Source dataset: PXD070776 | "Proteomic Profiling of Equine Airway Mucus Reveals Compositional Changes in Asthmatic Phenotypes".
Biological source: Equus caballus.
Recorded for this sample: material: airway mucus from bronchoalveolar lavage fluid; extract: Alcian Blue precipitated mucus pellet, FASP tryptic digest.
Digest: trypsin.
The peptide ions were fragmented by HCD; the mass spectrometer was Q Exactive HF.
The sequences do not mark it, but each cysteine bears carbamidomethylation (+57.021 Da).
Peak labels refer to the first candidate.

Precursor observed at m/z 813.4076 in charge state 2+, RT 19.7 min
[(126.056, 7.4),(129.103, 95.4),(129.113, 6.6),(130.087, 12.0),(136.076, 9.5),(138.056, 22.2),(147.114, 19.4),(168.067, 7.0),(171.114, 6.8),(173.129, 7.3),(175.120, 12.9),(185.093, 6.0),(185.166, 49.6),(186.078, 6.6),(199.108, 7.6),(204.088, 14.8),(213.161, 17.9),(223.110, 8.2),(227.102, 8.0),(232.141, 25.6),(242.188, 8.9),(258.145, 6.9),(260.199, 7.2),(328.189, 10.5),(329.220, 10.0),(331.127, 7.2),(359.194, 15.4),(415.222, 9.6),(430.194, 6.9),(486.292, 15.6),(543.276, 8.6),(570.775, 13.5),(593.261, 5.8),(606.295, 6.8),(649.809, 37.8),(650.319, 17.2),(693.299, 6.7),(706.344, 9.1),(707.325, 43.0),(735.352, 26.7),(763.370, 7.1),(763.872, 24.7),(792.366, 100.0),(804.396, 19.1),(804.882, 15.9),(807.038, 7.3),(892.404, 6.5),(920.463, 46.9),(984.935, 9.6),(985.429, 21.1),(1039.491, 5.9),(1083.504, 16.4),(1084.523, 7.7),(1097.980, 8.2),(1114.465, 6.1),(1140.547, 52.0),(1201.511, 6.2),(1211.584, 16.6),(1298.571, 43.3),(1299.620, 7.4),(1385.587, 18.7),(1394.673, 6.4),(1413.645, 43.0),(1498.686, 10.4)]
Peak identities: 792.366 [y7], 1140.547 [y10], 185.166 [a2], 920.463 [y8], 707.325 [y13(2+)], 1413.645 [y13], 649.809 [y12(2+)], 735.352 [y6], 232.141 [y2], 763.872 [y14(2+)], 804.396 [precursor-18(2+)], 213.161 [b2], 1211.584 [y11], 804.882 [precursor-17(2+)], 570.775 [y10(2+)], 175.120 [y1], 328.189 [b3], 415.222 [b4], 136.076 [imm(Y)], 706.344 [b7], 543.276 [b6], 331.127 [DSAG internal], 606.295 [y11(2+)], 129.113 [imm(R)], 1394.673 [b13]
ID: VIDSAGYKGPNYEGR [99%]
Modifications: none | Calculated monoisotopic mass: 1624.7845 Da | Explained intensity: 55% | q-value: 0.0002